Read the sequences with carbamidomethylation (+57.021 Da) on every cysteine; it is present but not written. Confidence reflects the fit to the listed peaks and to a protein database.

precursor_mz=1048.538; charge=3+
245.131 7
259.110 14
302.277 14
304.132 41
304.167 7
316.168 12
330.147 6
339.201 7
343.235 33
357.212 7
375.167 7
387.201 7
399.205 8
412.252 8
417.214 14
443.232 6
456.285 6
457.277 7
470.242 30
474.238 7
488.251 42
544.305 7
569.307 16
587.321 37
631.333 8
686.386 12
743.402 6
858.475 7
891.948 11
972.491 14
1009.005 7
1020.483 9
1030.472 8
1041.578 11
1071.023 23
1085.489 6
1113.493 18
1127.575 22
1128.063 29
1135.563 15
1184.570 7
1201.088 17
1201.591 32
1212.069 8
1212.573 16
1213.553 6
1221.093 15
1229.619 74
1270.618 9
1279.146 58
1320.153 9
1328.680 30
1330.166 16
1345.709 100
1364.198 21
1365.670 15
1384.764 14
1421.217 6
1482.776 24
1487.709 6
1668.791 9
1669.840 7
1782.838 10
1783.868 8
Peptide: TAMLAVVGFLTQENWHPLYNGGLSSNPVK
Certainty: 0.99
Modified residues: none
Molecular formula: C143H219N37O41S
Monoisotopic mass: 3142.5910 Da
Explained intensity: 71%
Backbone bonds with an ion: 18 of 28
Neutral mass: 3142.592 Da
Residues the ladder does not order: T1-M3, Q12-E13, N14-W15, P17-L18, Y19-N20, G21-L23, P27-K29
Peak annotations:
mz,ion
245.131,ML internal
304.132,b3
304.167,VGF internal
316.168,y6^2
343.235,y3
399.205,b4-H2O
417.214,b4
457.277,y4
470.242,b5-H2O
488.251,b5
544.305,y5
569.307,b6-H2O
587.321,b6
631.333,y6
686.386,b7
743.402,b8
858.475,y9
891.948,y16^2
1020.483,y18^2
1071.023,y19^2
1127.575,y20^2
1135.563,y11
1201.088,y21^2
1201.591,y21^2 isotope
1221.093,y22-NH3^2
1229.619,y22^2
1270.618,y23-NH3^2
1279.146,y23^2
1320.153,y24-NH3^2
1328.680,y24^2
1345.709,y13
1364.198,y25^2
1482.776,y14

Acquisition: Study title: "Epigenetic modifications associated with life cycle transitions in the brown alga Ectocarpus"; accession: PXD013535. The sample under study is from Ectocarpus siliculosus. The sample: strain: Ec32; material: histones from isolated nuclei; extract: acid-extracted histones, SDS-PAGE gel band, protease digest. Digest: trypsin. The mass spectrometer used was Q Exactive HF-X, with HCD as the fragmentation method.